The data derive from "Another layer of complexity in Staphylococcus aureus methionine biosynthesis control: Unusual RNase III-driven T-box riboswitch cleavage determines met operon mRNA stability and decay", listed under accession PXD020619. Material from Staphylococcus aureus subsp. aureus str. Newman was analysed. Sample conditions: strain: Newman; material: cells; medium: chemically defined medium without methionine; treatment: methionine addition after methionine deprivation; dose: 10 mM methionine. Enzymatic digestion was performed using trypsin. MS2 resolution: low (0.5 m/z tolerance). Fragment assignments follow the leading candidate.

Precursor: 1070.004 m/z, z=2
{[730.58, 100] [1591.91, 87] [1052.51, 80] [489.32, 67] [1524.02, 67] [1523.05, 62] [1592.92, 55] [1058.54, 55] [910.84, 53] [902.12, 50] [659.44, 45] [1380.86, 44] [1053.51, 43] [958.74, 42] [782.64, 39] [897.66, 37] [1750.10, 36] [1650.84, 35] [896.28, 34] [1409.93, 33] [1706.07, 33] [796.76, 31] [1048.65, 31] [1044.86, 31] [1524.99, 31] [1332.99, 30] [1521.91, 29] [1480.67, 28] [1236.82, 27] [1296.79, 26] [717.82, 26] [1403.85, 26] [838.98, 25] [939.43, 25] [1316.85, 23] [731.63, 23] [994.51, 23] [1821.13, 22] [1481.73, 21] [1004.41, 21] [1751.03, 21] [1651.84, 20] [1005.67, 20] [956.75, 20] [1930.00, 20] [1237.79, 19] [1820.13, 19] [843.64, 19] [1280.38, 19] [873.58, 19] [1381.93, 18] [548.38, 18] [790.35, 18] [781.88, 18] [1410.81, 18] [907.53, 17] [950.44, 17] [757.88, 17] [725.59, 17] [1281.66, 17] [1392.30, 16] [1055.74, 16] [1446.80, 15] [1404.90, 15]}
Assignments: 489.32 y4 | 548.38 b4 | 659.44 y6 | 730.58 y7 | 731.63 y7 isotope | 796.76 y15²⁺ | 843.64 y8 | 910.84 y17²⁺ | 958.74 y9 | 1048.65 b9-H2O | 1055.74 y10-H2O | 1236.82 y11 | 1237.79 y11 isotope | 1296.79 b11 | 1380.86 y13 | 1381.93 y13 isotope | 1409.93 b12 | 1410.81 b12 isotope | 1480.67 b13 | 1481.73 b13 isotope | 1591.91 y15 | 1592.92 y15 isotope | 1650.84 b15 | 1651.84 b15 isotope | 1706.07 y16 | 1750.10 b16 | 1751.03 b16 isotope | 1820.13 y17 | 1821.13 y17 isotope
Top candidate: (cam)-YVNNPNGSYDDIAGIVNEK [65%]